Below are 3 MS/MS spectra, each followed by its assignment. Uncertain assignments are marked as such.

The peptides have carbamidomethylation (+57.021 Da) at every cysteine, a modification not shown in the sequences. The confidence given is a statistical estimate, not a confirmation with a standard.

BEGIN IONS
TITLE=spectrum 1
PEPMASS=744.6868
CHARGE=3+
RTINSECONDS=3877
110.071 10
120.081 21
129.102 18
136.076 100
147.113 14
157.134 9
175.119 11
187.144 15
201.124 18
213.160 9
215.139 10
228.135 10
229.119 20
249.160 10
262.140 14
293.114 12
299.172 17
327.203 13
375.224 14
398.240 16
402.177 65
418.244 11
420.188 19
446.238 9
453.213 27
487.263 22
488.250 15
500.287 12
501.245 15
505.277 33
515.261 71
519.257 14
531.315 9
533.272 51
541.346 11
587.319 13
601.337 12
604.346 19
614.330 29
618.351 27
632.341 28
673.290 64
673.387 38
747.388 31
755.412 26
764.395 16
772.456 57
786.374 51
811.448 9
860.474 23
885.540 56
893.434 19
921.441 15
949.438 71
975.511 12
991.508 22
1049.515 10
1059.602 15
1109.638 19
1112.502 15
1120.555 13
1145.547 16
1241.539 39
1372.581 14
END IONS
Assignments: 147.113 = y1; 262.140 = y2; 375.224 = y3; 531.315 = y5; 618.351 = y6; 747.388 = y7; 860.474 = y8; 991.508 = y9; 1120.555 = y10; 673.290 = b6; 786.374 = b7; 949.438 = b8; 1112.502 = b9; 1241.539 = b10; 1372.581 = b11; 129.102 = y1-18; 921.441 = a8; 136.076 = imm(Y)
Proposed peptide: TREGNDLYYEMIESGVIDK
Assignment confidence: high
Could also be: none found
Elemental formula: C96H150N24O35S | Precursor error: -1.4 ppm

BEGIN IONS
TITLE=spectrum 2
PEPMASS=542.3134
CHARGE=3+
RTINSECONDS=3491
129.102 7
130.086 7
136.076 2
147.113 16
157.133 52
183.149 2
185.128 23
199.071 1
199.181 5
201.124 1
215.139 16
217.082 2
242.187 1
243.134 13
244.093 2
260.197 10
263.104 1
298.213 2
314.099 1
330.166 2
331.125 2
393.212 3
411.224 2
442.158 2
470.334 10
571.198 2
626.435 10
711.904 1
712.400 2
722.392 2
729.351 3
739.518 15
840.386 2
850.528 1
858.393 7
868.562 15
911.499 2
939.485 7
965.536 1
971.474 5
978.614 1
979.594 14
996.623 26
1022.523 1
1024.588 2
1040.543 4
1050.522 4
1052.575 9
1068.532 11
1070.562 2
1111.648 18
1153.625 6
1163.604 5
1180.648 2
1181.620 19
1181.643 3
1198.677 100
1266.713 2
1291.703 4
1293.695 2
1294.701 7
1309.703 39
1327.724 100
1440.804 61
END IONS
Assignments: 147.113 = y1; 260.197 = y2; 470.334 = y4; 626.435 = y5; 739.518 = y6; 868.562 = y7; 996.623 = y8; 1111.648 = y9; 1198.677 = y10; 1327.724 = y11; 1440.804 = y12; 185.128 = b2; 298.213 = b3; 129.102 = y1-18; 130.086 = y1-17; 242.187 = y2-18; 978.614 = y8-18; 979.594 = y8-17; 1181.643 = y10-17; 1309.703 = y11-18; 711.904 = y12-18(2+); 712.400 = y12-17(2+); 157.133 = a2; 199.071 = internal-ES-18; 215.139 = internal-IE-28; 217.082 = internal-ES; 243.134 = internal-IE; 244.093 = internal-DQ; 330.166 = internal-IES; 331.125 = internal-SDQ
Proposed peptide: ALIESDQELRPILK
Assignment confidence: high
Could also be: none found
Elemental formula: C72H125N19O23 | Precursor error: -0.7 ppm

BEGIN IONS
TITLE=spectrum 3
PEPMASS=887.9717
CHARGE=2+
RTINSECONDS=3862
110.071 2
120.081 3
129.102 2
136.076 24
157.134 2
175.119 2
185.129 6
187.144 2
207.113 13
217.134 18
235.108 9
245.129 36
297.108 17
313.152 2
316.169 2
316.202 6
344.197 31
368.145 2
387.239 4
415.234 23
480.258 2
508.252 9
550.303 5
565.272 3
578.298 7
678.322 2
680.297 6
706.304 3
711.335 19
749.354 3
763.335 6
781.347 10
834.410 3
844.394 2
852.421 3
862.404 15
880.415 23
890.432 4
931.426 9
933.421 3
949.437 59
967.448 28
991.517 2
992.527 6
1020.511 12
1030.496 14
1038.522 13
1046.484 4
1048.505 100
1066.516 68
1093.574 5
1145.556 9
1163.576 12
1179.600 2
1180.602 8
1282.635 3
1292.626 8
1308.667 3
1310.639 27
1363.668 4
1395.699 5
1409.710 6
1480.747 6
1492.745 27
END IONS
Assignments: 175.119 = y1; 991.517 = y9; 1179.600 = y11; 185.129 = b2; 157.134 = a2; 120.081 = imm(F)
Proposed peptide: ALVPSGASTGAFEAVELR
Assignment confidence: low
Could also be: none found

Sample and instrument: The enzyme used for digestion was trypsin. The mass spectrometer used for acquisition was Orbitrap Exploris 480.